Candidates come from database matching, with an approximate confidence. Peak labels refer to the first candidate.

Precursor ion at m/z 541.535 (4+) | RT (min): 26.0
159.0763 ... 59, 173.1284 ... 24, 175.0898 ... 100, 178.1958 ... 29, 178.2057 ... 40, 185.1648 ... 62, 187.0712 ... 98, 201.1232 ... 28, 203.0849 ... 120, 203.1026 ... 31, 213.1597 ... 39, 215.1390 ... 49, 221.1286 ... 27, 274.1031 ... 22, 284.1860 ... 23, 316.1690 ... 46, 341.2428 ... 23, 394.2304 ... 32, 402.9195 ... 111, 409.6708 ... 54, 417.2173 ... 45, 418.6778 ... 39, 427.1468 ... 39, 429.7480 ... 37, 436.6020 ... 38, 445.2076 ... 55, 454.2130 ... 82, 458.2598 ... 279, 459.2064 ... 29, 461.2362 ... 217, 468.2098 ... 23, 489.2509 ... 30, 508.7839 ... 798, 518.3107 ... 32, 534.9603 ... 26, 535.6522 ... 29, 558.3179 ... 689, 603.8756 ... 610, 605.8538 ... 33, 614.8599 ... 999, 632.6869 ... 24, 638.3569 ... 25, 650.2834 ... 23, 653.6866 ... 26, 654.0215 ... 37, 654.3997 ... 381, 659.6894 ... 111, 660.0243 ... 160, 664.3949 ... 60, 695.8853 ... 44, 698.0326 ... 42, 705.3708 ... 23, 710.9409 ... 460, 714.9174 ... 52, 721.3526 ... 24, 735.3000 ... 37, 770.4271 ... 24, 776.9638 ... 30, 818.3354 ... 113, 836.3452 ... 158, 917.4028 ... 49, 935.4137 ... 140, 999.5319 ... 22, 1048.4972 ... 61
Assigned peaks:
394.2304: y8 2+
429.7480: y9 2+ +A
458.2598: y10 2+ +G
508.7839: y11 2+ +T
558.3179: y12 2+ +V
614.8599: y13 2+ +L
664.3949: y14 2+ +V
714.9174: y15 2+ +T
659.6894: y20 3+
698.0326: y21 3+ +D
187.0712: b2 +AD
274.1031: b3 +S
735.3000: b7
836.3452: b8 +T
418.6778: b8 2+
935.4137: b9 +V
468.2098: b9 2+
1048.4972: b10 +L
770.4271: y8-NH3
999.5319: y11-NH3
605.8538: y13-H2O 2+
818.3354: b8-H2O
409.6708: b8-H2O 2+
917.4028: b9-H2O
459.2064: b9-H2O 2+
159.0763: a2
173.1284: int TV-CO
185.1648: int VL-CO
201.1232: int TV
213.1597: int VL
660.0243: y20 3+ isotope
Call: ADSADKM(+15.99)TVLVTGAGGRTGRLA
Match confidence: 0.99
Modifications: oxidation on M7
Chemical formula: C88H155N29O32S
Calculated mass: 2162.1114 Da
Share of listed intensity explained: 60%
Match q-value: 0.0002
Source protein: NAD(P)-binding domain-containing protein (LOC112291703, A0A7I3ZT80)
Location: 137-158
Species: Physcomitrium patens
Order taken from the database: A4-M7, G15-A22

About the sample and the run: The specimen is from Physcomitrium patens. The sample: material: gametophore; extract: endogenous peptides. The peptides under study were measured in the absence of a protease digestion step. Spectra were acquired by HCD fragmentation; the instrument was Q Exactive HF.